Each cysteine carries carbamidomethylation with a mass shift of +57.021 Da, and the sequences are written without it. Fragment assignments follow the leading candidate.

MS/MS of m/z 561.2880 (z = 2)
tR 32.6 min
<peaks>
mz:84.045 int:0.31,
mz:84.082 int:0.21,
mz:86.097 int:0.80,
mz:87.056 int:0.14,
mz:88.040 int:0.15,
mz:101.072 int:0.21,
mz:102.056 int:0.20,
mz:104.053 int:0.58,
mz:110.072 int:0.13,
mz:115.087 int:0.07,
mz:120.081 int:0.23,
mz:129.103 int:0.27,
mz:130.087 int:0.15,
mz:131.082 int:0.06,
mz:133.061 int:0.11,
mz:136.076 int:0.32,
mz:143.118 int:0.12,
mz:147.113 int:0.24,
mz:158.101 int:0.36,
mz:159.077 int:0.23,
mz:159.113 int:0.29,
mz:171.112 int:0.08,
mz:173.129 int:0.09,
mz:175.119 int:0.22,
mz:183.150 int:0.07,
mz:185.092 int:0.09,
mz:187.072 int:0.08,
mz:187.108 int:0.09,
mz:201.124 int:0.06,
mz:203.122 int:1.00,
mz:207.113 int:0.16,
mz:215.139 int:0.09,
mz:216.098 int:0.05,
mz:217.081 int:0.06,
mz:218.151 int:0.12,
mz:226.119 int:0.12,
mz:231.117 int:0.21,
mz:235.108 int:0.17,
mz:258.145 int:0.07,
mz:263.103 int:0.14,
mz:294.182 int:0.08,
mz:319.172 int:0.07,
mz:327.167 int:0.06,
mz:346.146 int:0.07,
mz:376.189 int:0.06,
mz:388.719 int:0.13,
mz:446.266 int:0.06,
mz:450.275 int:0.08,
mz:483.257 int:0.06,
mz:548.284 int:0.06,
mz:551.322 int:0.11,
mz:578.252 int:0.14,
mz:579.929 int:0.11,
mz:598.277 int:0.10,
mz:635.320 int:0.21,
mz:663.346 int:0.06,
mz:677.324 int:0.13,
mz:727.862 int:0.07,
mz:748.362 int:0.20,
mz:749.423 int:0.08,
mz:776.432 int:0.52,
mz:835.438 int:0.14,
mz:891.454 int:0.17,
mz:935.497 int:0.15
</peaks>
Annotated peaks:
* 84.045 = Imm-Q-NH3
* 84.082 = Imm-K-NH3
* 88.040 = Imm-D
* 101.072 = Imm-Q
* 104.053 = Imm-M
* 120.081 = Imm-F
* 129.103 = y1-H2O
* 130.087 = y1-NH3
* 147.113 = y1
* 203.122 = a2
* 231.117 = b2
* 258.145 = int. TGV
* 294.182 = y2
* 327.167 = int. PQT
* 346.146 = b3
* 388.719 = y7^2+
* 450.275 = y4
* 483.257 = int. PQTGV
* 551.322 = y5
* 776.432 = y7
* 891.454 = y8
Peptide matches:
1. MVDPQTGVFK [99%]
Precursor mass error: +2.5 ppm; Explained intensity: 44%; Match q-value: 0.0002; Measured neutral mass: 1120.561 Da; Stretches of unproven order: M1-V2, P4-Q5, G7-V8

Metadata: The proteins underwent trypsin digestion. Fragmentation mode: HCD.